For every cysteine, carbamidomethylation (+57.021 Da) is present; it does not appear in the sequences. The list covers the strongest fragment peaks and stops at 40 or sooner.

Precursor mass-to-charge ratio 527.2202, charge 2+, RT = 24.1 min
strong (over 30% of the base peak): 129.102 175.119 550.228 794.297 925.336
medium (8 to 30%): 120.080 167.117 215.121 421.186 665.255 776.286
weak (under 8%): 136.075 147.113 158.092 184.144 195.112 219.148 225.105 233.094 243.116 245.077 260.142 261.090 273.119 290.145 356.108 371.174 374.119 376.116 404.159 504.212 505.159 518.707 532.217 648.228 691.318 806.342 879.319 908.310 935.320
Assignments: y1+ +R (175.119), y2+ +D (290.145), y3+ +M (421.186), y4+ +E (550.228), y5+ +D (665.255), y6+ +E (794.297), y7+ +M (925.336), b2+ +KM (260.142), b4+ +ED (504.212), b7+ +EMD (879.319), y1-NH3+ (158.092), y2-NH3+ (273.119), y3-NH3+ (404.159), y4-H2O+ (532.217), y5-NH3+ (648.228), y6-H2O+ (776.286), y7-NH3+ (908.310), b2-NH3+ (243.116), b3-H2O+ (371.174), p-NH3++ (518.707), int(ME-CO) (233.094), int(ED) (245.077), int(ME) (261.090), int(EDE-H2O) (356.108), int(EDE) (374.119), int(MED) (376.116), int(MEDE) (505.159)
Best candidate: KMEDEMDR (prob. 0.99)
Modified residues: none
Elemental formula: C40H68N12O17S2
Mass error: -0.8 ppm
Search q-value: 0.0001
Residues the ladder does not order: none

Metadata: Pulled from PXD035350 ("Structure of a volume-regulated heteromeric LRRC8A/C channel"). Species in the dataset: Homo sapiens and Mus musculus. Affinity-purified complexes digested with iST kit, heavy peptides spiked in; nanoUPLC C18 column, 60 min gradient, Orbitrap Exploris 480 in PRM mode and DDA. Proteolytic enzyme: trypsin. The instrument in this experiment was Orbitrap Exploris 480.